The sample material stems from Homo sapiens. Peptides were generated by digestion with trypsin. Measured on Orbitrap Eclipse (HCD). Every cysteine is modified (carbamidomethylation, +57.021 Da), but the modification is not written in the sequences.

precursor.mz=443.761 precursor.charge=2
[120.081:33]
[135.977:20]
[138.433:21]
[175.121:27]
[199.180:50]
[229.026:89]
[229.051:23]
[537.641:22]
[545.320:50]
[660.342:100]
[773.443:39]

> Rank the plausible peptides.
1) LLDWALR 0.98

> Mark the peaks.
* 175.121 = y1
* 545.320 = y4
* 660.342 = y5
* 773.443 = y6
* 199.180 = a2